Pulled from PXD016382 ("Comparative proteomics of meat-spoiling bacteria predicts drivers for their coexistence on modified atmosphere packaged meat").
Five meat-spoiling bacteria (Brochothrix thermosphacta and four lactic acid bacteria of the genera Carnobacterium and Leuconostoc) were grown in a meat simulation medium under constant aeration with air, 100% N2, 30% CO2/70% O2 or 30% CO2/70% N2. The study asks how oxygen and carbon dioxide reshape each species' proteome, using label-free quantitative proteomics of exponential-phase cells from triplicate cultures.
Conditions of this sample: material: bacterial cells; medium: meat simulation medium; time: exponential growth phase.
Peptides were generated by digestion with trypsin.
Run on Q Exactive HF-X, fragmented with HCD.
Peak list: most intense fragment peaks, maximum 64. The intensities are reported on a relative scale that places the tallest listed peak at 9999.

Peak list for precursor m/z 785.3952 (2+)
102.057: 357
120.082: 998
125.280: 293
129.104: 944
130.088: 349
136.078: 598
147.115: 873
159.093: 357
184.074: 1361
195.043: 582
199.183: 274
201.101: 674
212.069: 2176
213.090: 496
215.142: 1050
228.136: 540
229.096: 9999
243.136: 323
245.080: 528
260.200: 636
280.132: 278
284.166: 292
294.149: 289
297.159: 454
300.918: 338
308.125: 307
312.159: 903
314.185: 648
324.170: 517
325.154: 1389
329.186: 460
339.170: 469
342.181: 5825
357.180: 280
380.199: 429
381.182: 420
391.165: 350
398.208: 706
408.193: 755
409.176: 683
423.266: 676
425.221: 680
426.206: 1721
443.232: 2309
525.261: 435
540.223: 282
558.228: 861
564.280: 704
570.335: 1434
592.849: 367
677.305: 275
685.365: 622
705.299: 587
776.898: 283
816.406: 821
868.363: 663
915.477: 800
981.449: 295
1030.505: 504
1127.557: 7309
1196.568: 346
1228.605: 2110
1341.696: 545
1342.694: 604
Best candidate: NNLTPDVMDFYLK
How sure: 0.99
Modifications: none
Calculated mass: 1568.7545 Da
Cleavages seen: 11 of 12
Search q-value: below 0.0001
Measured neutral mass: 1568.776 Da
Ions assigned: immonium F at 120.08, y1-H2O at 129.10, y1-NH3 at 130.09, immonium Y at 136.08, y1 at 147.12, a2 at 201.10, b2-NH3 at 212.07, internal-PD at 213.09, internal-LT at 215.14, internal-NL at 228.14, b2 at 229.10, y2 at 260.20, internal-PDV at 312.16, a3 at 314.19, b3-H2O at 324.17, b3-NH3 at 325.15, internal-NLT at 329.19, b3 at 342.18, y3 at 423.27, b4-H2O at 425.22, b4-NH3 at 426.21, b4 at 443.23, internal-PDVMD at 558.23, y9^2+ at 564.28, y4 at 570.34, y5 at 685.37, internal-PDVMDF at 705.30, y6 at 816.41, y7 at 915.48, y8 at 1030.51, y9 at 1127.56, y10 at 1228.61, y11 at 1341.70, y11 13C at 1342.69